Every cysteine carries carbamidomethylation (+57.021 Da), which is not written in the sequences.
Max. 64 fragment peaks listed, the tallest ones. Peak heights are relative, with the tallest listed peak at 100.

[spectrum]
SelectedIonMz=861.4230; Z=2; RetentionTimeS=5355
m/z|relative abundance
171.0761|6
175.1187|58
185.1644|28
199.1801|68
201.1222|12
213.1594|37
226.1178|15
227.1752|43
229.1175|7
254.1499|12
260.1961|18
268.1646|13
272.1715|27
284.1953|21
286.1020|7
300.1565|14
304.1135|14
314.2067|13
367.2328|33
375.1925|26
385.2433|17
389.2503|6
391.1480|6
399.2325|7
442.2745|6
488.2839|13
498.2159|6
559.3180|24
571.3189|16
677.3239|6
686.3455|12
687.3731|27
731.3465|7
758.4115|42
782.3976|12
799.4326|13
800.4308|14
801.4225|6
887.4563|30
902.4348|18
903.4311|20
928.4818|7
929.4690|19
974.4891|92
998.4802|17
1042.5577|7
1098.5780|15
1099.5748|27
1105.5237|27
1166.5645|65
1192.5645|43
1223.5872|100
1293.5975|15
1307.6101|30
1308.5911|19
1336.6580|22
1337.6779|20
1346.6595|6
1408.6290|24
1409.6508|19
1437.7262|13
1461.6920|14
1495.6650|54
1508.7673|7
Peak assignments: 175.12 y1; 199.18 a2; 201.12 int(LS); 227.18 b2; 286.10 int(STD-18); 304.11 int(STD); 314.21 b3; 375.19 y3; 391.15 int(STDS); 488.28 y4; 559.32 y5; 687.37 y6; 758.41 y7; 887.46 y8; 974.49 y9; 1105.52 y10; 1192.56 y11; 1307.61 y12; 1408.63 y13; 1495.67 y14
Top hit: LLSTDSMSEAQALAER
Chance of being right: 99%
Modifications: none
Formula: C70H120N20O28S
Monoisotopic mass: 1720.8302 Da
Error: +0.7 ppm
Matched intensity: 45%
Bond coverage: 13 of 15
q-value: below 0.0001
Taxon: Ruegeria pomeroyi
Measured neutral mass: 1720.831 Da
Residues the ladder does not order: A14-E15
Apparently also in the isolation window: IVATLGPASETYETIR [z=2] - 213.16 b2; 284.20 b3; 385.24 b4; 389.25 y3; 782.40 y6; 998.48 y8; 1166.56 y10; 1223.59 y11; 1437.73 y13

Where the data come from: Species listed for the study: Alteromonas macleodii and Ruegeria pomeroyi DSS-3. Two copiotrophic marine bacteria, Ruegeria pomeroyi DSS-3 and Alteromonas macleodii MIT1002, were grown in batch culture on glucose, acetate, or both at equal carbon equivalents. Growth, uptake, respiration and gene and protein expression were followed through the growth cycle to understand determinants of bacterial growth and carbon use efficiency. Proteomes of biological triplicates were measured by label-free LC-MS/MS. Recorded for this sample: strain: DSS-3; material: cells; medium: acetate. Protease for the digest: trypsin. Instrument used: Orbitrap Fusion.